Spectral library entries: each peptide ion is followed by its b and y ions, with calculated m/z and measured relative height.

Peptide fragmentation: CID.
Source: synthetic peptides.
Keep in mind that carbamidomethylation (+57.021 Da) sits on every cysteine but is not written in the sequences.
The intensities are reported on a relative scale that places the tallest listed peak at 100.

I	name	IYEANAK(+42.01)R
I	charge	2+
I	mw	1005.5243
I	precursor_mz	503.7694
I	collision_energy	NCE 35
         质荷比         相对强度           归属
     175.119            4           y1
     277.155           39           b2
     345.224           11           y2
     365.696            3         y6²⁺
     406.197           24           b3
     416.262           15           y3
     447.227           13         y7²⁺
     477.234           13           b4
     530.305           20           y4
     591.277            4           b5
     601.342           47           y5
     662.314            3           b6
     730.384          100           y6
     832.420            7           b7
     893.448            8           y7
//

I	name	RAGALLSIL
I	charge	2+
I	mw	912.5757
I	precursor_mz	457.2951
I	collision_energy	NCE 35
         质荷比         相对强度           归属
     132.102            3           y1
     245.186           27           y2
     332.218           13           y3
     335.206            7         b7²⁺
     391.748          100         b8²⁺
     445.302            7           y4
     469.288            7           b5
     582.372           30           b6
     669.404           40           b7
     782.488           60           b8
//

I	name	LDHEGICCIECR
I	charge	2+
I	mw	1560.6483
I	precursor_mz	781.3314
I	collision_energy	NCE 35
         质荷比         相对强度           归属
     335.150            9           y2
     366.177            8           b3
     449.172            2         y6²⁺
     464.192            8           y3
     495.220           12           b4
     534.225            2         y8²⁺
     552.241            7           b5
     577.276            7           y4
     598.746            2         y9²⁺
     665.325           22           b6
     667.276          100        y10²⁺
     724.789           12        y11²⁺
     737.307           14           y5
     825.356            6           b7
     897.338           38           y6
     985.387            3           b8
    1010.422            7           y7
    1067.443           46           y8
    1098.471            7           b9
    1196.486           17           y9
    1227.513           10          b10
    1387.544            1          b11
//

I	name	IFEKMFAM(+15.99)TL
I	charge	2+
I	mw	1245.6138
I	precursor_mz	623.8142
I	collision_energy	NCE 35
         质荷比         相对强度           归属
     233.150           54           y2
     261.160           22           b2
     380.185           19           y3
     390.202           11           b3
     429.217            1         y7²⁺
     434.225            3         b7²⁺
     451.222           26           y4
     493.738           21         y8²⁺
     507.743           15         b8²⁺
     518.297           12           b4
     558.267          100         b9²⁺
     567.272           19         y9²⁺
     598.291           21           y5
     649.338           19           b5
     729.331           11           y6
     796.406           72           b6
     857.426           17           y7
     867.443           37           b7
     986.469           58           y8
    1014.479           74           b8
    1115.526           12           b9
    1133.537            8           y9
//

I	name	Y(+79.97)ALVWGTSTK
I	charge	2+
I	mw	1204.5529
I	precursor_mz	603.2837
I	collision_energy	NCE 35
         质荷比         相对强度           归属
     315.074           13           b2
     335.193            3           y3
     428.158           38           b3
     436.240            2           y4
     446.250            1         y8²⁺
     493.262           33           y5
     527.227           40           b4
     679.341          100           y6
     713.306           22           b5
     770.327            2           b6
     778.409           32           y7
     871.375            3           b7
     891.493           11           y8
    1059.455            1           b9
//